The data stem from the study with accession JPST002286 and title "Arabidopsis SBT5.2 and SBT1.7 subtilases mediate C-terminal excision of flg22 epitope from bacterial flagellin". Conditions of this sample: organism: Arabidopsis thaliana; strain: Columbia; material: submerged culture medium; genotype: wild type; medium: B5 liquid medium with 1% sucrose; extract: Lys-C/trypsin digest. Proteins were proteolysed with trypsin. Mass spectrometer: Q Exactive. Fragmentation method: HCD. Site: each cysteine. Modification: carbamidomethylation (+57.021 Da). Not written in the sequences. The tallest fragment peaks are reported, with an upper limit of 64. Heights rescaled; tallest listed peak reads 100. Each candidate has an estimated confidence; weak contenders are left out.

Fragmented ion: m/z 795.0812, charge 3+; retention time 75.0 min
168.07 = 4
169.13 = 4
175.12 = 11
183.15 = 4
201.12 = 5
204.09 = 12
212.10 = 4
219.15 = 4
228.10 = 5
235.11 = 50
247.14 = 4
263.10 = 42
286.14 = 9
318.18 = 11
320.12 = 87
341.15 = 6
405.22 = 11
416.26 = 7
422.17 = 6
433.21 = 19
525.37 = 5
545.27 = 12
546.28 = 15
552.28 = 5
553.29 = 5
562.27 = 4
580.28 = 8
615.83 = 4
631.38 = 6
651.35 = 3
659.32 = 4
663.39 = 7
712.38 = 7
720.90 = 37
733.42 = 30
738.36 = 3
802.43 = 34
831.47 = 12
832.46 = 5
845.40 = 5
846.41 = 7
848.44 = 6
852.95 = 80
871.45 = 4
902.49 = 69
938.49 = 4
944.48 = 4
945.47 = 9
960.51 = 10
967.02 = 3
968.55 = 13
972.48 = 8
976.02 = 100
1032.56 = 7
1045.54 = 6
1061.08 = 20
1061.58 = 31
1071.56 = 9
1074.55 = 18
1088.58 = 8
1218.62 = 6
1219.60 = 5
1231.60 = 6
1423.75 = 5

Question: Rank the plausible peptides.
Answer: DFGLFVTYPLRPEDSLSSIAR
Posterior probability: 99%

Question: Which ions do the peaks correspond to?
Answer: 175.12 y1; 201.12 int VT; 219.15 int FV-CO; 235.11 a2; 247.14 int FV; 263.10 b2; 318.18 int FGL; 320.12 b3; 405.22 a4; 433.21 b4; 552.28 a5; 562.27 b5-H2O; 580.28 b5; 615.83 y11²⁺; 712.38 y13-NH3²⁺; 720.90 y13²⁺; 733.42 y7; 802.43 y14²⁺; 852.95 y15²⁺; 902.49 y16²⁺; 967.02 y17-H2O²⁺; 976.02 y17²⁺; 1032.56 y18²⁺; 1061.08 y19²⁺; 1061.58 y19²⁺ iso1; 1074.55 y10; 1423.75 y13-NH3

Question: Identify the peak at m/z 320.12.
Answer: Ion b3 is the peak at m/z 320.12: the first 3 residues (DFG), charge 1+.

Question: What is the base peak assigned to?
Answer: mz=976.02; ion=y17²⁺; description=the last 17 residues (FVTYPLRPEDSLSSIAR), charge 2+

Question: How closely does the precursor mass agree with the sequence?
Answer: Taking 795.0813 as the calculated m/z, the error equals -0.1 ppm.